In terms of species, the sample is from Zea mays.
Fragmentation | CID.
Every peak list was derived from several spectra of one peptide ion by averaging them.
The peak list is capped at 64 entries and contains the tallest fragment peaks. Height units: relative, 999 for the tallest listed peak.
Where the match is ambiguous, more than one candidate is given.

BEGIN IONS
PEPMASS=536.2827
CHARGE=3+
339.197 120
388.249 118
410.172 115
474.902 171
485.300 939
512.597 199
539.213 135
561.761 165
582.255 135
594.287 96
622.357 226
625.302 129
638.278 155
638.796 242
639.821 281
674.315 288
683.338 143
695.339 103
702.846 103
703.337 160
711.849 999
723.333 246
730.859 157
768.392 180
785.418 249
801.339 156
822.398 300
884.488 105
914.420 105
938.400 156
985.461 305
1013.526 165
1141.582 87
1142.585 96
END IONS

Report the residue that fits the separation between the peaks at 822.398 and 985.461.
The distance between the peaks is 163.063, which fits the residue mass of tyrosine (Y), 163.063.

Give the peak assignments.
339.197: internal PGAL, 388.249: y4, 410.172: internal GSHQ, 474.902: y13^3, 485.300: y5, 512.597: y14^3, 561.761: b10^2, 594.287: b6, 622.357: y6, 638.796: b12^2, 639.821: y11^2, 674.315: b13^2, 683.338: y12^2, 695.339: a7, 702.846: y13-18^2, 703.337: y13-17^2, 711.849: y13^2, 723.333: b7, 730.859: b14^2, 768.392: y14^2, 785.418: y7, 822.398: b8, 884.488: y8, 985.461: b9, 1013.526: y9, 1141.582: y10, 1142.585: y10 M+1

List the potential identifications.
ALGSHQEVYHPGALK - 99%